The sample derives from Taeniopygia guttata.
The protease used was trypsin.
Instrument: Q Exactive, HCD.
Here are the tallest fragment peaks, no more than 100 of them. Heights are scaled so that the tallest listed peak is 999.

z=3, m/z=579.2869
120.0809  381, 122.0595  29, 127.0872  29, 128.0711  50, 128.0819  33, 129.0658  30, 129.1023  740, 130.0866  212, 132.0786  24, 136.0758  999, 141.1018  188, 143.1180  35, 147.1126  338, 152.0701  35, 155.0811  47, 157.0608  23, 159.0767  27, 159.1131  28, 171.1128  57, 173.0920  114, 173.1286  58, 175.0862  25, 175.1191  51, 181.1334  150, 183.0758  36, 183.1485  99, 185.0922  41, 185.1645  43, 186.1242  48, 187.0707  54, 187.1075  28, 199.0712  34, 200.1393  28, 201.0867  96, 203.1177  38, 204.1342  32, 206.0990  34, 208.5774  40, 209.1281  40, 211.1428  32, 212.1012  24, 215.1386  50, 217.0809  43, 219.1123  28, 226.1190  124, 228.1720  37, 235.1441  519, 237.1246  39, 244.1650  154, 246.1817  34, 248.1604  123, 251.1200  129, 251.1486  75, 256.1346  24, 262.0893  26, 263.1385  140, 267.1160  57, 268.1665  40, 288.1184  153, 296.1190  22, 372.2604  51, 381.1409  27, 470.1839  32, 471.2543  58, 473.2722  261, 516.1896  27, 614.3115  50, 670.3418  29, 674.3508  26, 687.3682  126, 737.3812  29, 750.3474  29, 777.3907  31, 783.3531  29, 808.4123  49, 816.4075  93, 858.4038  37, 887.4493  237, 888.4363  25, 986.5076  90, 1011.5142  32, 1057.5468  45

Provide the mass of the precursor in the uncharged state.
Subtract 1.00728 from the m/z and multiply the result by 3: 1734.839 Da.

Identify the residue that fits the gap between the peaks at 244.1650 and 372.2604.
It works out to 128.0954, which fits lysine (K) (residue mass 128.0950).

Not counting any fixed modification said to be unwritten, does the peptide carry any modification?
None to report.

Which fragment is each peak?
147.11  y1+
244.17  y2+
372.26  y3+
687.37  y6+
816.41  y7+
887.45  y8+
986.51  y9+
1057.55  y10+
263.14  b2+
129.10  y1-H2O+
130.09  y1-NH3+
670.34  y6-NH3+
235.14  a2+
288.12  int(EAS)
136.08  immonium Y

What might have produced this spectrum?
YVEASEAVAEEADKPK (confidence 0.99)

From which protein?
Peptidyl-prolyl cis-trans isomerase D (B5G2Z0), residues 252 to 267 (shared; other genes: 1).

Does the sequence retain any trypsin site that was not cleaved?
No missed sites.